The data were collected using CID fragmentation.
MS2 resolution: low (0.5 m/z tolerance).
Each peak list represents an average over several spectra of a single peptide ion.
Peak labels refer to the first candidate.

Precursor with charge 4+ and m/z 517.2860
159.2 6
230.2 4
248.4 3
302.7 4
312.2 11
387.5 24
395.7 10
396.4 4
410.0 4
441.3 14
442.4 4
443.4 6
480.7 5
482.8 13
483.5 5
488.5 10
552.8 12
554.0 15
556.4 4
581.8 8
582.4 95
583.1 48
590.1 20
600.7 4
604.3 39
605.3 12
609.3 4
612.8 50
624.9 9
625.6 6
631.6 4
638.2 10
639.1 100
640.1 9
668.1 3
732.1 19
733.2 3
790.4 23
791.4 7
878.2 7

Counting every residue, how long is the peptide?
The peptide is 13 residues long.

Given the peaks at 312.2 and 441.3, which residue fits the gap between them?
The gap amounts to 129.1; the matching residue is glutamate (E) at residue mass 129.0.

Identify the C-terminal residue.
It is arginine (R).

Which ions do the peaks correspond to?
- 159.2: immonium W
- 302.7: y4 2+
- 312.2: y2
- 395.7: y5 2+
- 441.3: y3
- 442.4: y3 M+1
- 443.4: y6-H2O 2+
- 480.7: y7 2+
- 482.8: b4 2+
- 554.0: b6 2+
- 582.4: b7 2+
- 604.3: y4
- 605.3: y4 M+1
- 639.1: b8 2+
- 732.1: b9 2+
- 790.4: y5
- 791.4: y5 M+1
- 878.2: b11 2+

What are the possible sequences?
(+229.16)-TK(+229.16)FEAAGIWYEHR (confidence 0.99)

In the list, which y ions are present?
y2, y3, y4, y5 and y7.

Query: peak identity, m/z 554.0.
At m/z 554.0: b6 2+, corresponding to the first 6 residues (TKFEAA), charge 2+.

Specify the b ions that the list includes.
b4, b6, b7, b8, b9 and b11.